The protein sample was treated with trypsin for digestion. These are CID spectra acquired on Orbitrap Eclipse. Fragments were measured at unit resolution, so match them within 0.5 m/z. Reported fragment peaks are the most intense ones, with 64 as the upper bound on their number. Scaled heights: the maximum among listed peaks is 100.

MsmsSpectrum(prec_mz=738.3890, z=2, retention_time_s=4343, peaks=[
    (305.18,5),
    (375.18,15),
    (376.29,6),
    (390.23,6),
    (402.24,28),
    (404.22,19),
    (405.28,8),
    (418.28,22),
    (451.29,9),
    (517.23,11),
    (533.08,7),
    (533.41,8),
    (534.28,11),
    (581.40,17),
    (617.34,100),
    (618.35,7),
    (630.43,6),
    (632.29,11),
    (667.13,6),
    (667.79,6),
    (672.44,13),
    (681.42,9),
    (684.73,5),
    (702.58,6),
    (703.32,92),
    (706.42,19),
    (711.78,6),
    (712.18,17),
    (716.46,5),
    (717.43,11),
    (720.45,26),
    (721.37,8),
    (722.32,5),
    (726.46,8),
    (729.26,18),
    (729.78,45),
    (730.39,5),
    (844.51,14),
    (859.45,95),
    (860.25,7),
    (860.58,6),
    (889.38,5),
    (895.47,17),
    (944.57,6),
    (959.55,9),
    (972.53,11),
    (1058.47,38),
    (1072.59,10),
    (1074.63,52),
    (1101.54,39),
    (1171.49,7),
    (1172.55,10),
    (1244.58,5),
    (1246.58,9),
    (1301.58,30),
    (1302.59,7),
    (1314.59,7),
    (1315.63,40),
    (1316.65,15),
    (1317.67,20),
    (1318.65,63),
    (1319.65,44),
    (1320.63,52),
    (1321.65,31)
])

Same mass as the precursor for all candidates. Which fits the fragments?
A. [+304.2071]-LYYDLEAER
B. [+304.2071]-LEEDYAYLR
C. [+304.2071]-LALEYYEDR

Option: A; peptide: [+304.2071]-LYYDLEAER. Series b and y, matched ions: 11 for A, 4 for B and 3 for C.

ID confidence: very strong
What each peak is: {"617.34": "y5", "859.45": "b4", "729.78": "parent-H2O^2", "1101.54": "b6", "1058.47": "y8", "1301.58": "b8", "418.28": "b1", "895.47": "y7", "581.40": "b2", "375.18": "y3", "972.53": "b5", "1172.55": "b7", "726.46": "b3-H2O", "860.25": "b4 M+1", "618.35": "y5 M+1", "1302.59": "b8 M+1", "944.57": "a5", "390.23": "a1", "376.29": "y3 M+1", "716.46": "a3"}